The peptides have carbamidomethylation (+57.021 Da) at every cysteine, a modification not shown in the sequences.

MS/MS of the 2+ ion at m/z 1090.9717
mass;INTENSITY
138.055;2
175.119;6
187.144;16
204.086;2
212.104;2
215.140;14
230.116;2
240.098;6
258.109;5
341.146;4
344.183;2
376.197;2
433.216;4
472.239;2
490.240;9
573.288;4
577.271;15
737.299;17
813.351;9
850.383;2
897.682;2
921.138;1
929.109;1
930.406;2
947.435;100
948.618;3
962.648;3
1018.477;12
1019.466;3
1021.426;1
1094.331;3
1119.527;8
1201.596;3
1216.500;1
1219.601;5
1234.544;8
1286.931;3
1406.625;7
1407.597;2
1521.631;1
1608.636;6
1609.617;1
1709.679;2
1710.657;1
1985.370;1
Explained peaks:
| m/z | ion |
|---|---|
| 175.12 | y1 |
| 376.20 | y3 |
| 433.22 | y4 |
| 490.24 | y5 |
| 577.27 | y6 |
| 737.30 | y7 |
| 850.38 | y8 |
| 947.44 | y9 |
| 1018.48 | y10 |
| 1119.53 | y11 |
| 1234.54 | y12 |
| 1521.63 | y15 |
| 1608.64 | y16 |
| 1709.68 | y17 |
| 215.14 | b2 |
| 344.18 | b3 |
| 472.24 | b4 |
| 573.29 | b5 |
| 930.41 | y9-NH3 |
| 1216.50 | b12-H2O |
| 187.14 | a2 |
| 212.10 | int(QT-H2O) |
| 230.12 | int(QT) |
| 240.10 | int(EQ-H2O) |
| 258.11 | int(EQ) |
Proposed peptides:
1. TLEQTSDGDDTAPLCSGGSNR [firm, 99%]
Modifications: only the fixed ones; Elemental formula: C84H137N27O39S; Theoretical neutral mass: 2179.9288 Da; Error: +0.0 ppm; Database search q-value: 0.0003; Protein's organism: Trypanosoma brucei

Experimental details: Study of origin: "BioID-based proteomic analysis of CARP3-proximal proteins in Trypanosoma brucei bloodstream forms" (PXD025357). The biological source of the sample is Trypanosoma brucei. Protein digestion was performed with trypsin. Measured on Q Exactive. Processing: isotope clusters collapsed and converted to charge 1; other peaks left as measured.